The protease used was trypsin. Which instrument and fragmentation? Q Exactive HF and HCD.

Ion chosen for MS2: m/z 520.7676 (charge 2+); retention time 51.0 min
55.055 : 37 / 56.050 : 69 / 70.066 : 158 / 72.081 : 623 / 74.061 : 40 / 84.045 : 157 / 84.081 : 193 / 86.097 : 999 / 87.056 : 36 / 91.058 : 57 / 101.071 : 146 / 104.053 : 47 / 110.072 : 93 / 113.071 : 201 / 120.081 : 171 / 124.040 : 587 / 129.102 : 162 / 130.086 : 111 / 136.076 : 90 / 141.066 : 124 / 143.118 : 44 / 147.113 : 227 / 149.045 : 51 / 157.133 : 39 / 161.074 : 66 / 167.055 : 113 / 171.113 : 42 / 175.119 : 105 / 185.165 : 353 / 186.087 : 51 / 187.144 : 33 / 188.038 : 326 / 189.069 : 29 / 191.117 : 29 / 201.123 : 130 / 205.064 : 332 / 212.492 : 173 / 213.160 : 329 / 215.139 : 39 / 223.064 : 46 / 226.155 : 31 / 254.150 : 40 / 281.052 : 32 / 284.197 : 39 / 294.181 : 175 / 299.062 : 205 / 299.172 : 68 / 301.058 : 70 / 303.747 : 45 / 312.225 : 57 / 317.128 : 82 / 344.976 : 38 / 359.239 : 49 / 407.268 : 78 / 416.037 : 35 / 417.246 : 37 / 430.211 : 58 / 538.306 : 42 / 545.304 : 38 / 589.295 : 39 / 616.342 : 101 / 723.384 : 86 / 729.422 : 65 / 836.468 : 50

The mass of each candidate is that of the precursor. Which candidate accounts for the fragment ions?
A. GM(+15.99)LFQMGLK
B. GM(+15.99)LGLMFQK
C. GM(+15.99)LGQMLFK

Option C.

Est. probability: 0.99
Ions assigned:
| m/z | ion |
|---|---|
| 84.045 | Q-NH3 immonium |
| 84.081 | K-NH3 immonium |
| 86.097 | L/I immonium |
| 101.071 | Q immonium |
| 104.053 | M immonium |
| 120.081 | F immonium |
| 129.102 | y1-H2O |
| 130.086 | y1-NH3 |
| 141.066 | b2-CH4SO |
| 147.113 | y1 |
| 205.064 | b2 |
| 254.150 | b3-CH4SO |
| 294.181 | y2 |
| 299.172 | internal LGQ |
| 317.128 | internal GQM |
| 407.268 | y3 |
| 430.211 | internal LGQM |
| 538.306 | y4 |
| 723.384 | y6 |
| 836.468 | y7 |
Likely co-fragmented peptide: VLVIAADIAR (2+, m/z 520.83): y1 175.119, b2 213.160, y3 359.239, y5 545.304, y6 616.342, y7 729.422